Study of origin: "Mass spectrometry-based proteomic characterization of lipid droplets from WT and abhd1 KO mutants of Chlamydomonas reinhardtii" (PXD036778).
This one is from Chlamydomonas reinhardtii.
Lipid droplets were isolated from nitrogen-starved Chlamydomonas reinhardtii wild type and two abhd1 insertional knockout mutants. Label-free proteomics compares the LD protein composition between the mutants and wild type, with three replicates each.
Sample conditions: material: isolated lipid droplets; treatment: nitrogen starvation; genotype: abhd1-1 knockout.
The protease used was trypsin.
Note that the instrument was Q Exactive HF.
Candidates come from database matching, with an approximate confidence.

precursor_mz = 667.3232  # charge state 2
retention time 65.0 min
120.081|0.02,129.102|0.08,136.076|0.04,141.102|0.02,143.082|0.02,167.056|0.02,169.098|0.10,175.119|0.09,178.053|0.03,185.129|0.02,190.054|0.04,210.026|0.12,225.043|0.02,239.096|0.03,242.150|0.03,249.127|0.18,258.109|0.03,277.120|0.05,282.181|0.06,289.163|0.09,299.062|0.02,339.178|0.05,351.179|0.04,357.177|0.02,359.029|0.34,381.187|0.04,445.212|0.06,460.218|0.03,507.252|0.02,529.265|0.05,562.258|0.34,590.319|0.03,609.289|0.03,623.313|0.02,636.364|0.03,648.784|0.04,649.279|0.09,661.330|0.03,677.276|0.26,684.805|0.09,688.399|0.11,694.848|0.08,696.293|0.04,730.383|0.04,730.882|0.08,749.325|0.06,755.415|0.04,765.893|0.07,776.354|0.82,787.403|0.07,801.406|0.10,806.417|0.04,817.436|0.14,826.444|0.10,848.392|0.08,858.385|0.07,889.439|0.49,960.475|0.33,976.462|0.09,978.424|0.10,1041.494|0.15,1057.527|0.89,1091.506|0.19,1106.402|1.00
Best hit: M[Dioxidation]LPAIVDASDNR
Probability correct: 85%
Modifications: dioxidation on M1; Formula: C54H92N16O21S; Precursor mass error: -1.9 ppm; Backbone bonds with an ion: 8 of 11; Species: Chlamydomonas reinhardtii; Measured neutral mass: 1332.632 Da; Residues whose order the peaks leave open: M1-L2, A8-D10
Ions assigned:
mz,ion
141.102,int. PA-CO
169.098,int. PA
175.119,y1
185.129,int. AI
249.127,a2
277.120,b2
282.181,int. LPA
289.163,y2
445.212,b4
529.265,y10++
562.258,y5
677.276,y6
776.354,y7
889.439,y8
960.475,y9
1057.527,y10